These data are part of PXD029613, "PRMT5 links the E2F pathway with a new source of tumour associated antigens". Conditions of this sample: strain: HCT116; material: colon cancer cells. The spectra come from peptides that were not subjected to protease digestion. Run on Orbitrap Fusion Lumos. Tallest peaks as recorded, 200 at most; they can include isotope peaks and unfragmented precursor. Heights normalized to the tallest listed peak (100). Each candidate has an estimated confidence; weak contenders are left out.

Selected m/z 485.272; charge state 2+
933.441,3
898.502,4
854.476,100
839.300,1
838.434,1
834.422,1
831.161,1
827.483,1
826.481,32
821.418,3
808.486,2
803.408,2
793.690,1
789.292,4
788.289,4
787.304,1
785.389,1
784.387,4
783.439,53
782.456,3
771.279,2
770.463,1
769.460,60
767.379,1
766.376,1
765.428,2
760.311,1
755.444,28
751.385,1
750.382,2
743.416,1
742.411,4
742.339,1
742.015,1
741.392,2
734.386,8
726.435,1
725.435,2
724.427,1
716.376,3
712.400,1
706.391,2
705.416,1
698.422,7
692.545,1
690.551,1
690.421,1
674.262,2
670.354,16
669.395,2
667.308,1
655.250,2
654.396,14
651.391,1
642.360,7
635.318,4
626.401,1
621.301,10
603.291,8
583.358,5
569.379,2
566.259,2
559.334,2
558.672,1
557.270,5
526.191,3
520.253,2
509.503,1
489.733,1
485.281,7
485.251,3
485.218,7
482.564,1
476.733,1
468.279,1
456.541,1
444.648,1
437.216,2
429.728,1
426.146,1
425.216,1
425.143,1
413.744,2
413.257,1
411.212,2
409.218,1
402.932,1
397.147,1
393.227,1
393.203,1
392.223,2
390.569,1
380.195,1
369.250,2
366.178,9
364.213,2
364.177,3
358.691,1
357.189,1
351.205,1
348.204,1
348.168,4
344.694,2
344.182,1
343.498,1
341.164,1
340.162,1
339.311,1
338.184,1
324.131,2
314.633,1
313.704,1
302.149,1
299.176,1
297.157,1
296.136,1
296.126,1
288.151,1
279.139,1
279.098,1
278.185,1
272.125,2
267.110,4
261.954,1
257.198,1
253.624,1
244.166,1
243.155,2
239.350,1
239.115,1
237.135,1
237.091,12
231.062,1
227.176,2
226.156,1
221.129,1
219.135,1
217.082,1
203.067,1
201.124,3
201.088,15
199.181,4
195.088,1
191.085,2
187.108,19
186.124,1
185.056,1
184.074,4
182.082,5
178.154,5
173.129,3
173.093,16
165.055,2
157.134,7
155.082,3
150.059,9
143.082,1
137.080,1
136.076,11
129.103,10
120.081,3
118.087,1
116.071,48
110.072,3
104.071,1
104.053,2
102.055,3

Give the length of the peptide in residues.
9 amino acid residues.

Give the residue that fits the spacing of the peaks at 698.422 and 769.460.
The gap amounts to 71.038; the matching residue is alanine (A) at residue mass 71.037.

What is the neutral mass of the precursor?
968.529 Da; that is (m/z − 1.00728) times 2.

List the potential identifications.
AEAERLLAP
Estimated probability: 0.99

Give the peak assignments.
y1 = 116.071 | y2 = 187.108 | y5 = 569.379 | y6 = 698.422 | y7 = 769.460 | y8 = 898.502 | b2 = 201.088 | b3 = 272.125 | b5 = 557.270 | b5^2+ = 279.139 | b6 = 670.354 | b7 = 783.439 | b7^2+ = 392.223 | b8 = 854.476 | b7-H2O = 765.428 | a2 = 173.093 | a6 = 642.360 | a7 = 755.444 | a8 = 826.481 | int. LL-CO = 199.181 | int. LL = 227.176 | int. AER = 357.189 | immonium E = 102.055 | y7 M+1 = 770.463 | a8 M+1 = 827.483

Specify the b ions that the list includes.
b2, b3, b5, b6, b7 and b8.

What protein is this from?
Tetratricopeptide repeat protein 39B (TTC39B, Q5VTQ0), residues 376 to 384.

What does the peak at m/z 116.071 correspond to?
m/z 116.071: y1, the last residue (P), charge 1+.